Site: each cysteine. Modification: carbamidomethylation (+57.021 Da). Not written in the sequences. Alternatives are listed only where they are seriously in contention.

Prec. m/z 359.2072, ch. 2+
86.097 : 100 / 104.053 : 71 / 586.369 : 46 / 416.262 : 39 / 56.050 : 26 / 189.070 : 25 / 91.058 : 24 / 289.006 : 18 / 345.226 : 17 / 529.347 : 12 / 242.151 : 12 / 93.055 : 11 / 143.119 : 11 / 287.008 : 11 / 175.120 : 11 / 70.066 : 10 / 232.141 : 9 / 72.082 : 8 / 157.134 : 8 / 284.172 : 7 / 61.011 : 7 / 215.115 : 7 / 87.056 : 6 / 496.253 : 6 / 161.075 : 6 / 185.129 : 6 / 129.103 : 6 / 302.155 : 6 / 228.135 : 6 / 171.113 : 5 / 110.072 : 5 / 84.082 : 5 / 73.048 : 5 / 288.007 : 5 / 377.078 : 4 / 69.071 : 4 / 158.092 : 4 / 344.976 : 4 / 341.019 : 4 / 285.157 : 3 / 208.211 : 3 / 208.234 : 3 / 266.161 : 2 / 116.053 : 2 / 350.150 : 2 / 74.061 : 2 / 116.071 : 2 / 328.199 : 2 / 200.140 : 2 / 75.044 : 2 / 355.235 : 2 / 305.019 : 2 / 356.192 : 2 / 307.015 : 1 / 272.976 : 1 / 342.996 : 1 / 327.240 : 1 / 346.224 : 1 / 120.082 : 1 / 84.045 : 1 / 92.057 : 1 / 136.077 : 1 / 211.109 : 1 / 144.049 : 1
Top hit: MGLALGR
Confidence in the match: near certain, 99%
PTMs: none; Precursor neutral mass: 716.400 Da; Order not fixed by the main ion series: none
Ion assignments: 175.120 is y1; 232.141 is y2; 345.226 is y3; 416.262 is y4; 529.347 is y5; 586.369 is y6; 189.070 is b2; 302.155 is b3; 158.092 is y1-NH3; 215.115 is y2-NH3; 328.199 is y3-NH3; 161.075 is a2; 143.119 is int(GL-CO); 157.134 is int(LA-CO); 171.113 is int(GL); 185.129 is int(LA); 242.151 is int(GLA); 355.235 is int(GLAL); 86.097 is immonium L/I; 104.053 is immonium M

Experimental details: Proteins were subjected to digestion with trypsin. The mass spectrometer used was Q Exactive, with HCD as the fragmentation method.